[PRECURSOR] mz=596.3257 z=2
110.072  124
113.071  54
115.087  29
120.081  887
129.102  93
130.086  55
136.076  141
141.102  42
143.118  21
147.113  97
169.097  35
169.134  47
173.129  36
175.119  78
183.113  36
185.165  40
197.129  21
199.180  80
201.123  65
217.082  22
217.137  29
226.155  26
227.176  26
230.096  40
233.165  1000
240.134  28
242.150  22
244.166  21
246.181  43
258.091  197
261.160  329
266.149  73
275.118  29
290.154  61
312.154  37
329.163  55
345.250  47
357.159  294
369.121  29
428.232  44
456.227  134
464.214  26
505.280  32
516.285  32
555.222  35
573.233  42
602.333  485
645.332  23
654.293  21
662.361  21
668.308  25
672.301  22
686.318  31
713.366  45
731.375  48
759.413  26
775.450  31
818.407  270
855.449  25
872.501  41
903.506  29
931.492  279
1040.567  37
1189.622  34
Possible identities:
- FIISEPC(+57.02)VVK: high, 99%
Elemental formula: C55H90N12O15S
Error: -0.1 ppm
Matched intensity: 75%
Bonds covered: 8 of 9
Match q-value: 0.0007
Precursor neutral mass: 1190.637 Da
Residues the ladder does not order: F1-I2
Peak labels:
- a2, 233.17
- immonium F, 120.08
- y5, 602.33
- b2, 261.16
- int. PC(+57.02)V, 357.16
- y8, 931.49
- y7, 818.41
- int. PC(+57.02), 258.09
- int. PC(+57.02)VV, 456.23
- y1, 147.11
- y1-H2O, 129.10
- int. II-CO, 199.18
- int. IS, 201.12
- y1-NH3, 130.09
- y6, 731.38
- y3, 345.25
- y6-H2O, 713.37
- y2, 246.18
- int. PC(+57.02)-CO, 230.10
- int. IS-CO, 173.13
- int. IS-H2O, 183.11
- y4, 505.28
- int. II, 227.18
- int. SE, 217.08

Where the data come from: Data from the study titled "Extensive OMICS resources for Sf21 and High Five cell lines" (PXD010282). Species in the dataset: Spodoptera frugiperda and Trichoplusia ni. Proteolytic enzyme: trypsin. Where isotope peaks gave a fragment's charge, it was converted to its singly charged m/z.